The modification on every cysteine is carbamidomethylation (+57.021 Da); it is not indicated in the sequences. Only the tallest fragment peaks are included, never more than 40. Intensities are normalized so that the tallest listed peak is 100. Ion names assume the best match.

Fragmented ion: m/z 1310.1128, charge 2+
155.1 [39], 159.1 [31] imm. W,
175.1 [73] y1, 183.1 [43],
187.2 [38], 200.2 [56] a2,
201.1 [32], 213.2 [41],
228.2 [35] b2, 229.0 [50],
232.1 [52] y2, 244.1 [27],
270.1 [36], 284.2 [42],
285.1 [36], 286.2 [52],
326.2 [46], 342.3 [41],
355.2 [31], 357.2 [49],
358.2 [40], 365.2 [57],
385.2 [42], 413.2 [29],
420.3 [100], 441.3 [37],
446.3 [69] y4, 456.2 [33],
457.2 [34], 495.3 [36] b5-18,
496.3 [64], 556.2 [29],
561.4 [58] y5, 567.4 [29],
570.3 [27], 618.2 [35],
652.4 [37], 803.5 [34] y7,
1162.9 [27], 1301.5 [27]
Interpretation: QVGPMVGSFDAGYGTWYLEDTIGR, 90%
Modified residues: none
Precursor mass error: -0.0 ppm
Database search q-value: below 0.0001
From protein: 1,4-Dihydroxy-2-naphthoate synthase (MSMEI_4015, I7FP41)
Protein positions: 128-151
Taxon: Mycolicibacterium smegmatis

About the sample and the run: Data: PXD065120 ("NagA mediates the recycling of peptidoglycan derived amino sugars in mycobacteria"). Sample organism: Mycolicibacterium smegmatis. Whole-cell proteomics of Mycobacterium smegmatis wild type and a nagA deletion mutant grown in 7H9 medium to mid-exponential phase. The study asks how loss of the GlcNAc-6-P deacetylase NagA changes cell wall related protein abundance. Conditions of this sample: material: whole cells; medium: Middlebrook 7H9; time: mid-exponential phase (OD600 0.8); genotype: wild type. Digestion enzyme: trypsin. Spectra were acquired on Orbitrap Fusion. Fragment tolerance: 0.5 m/z.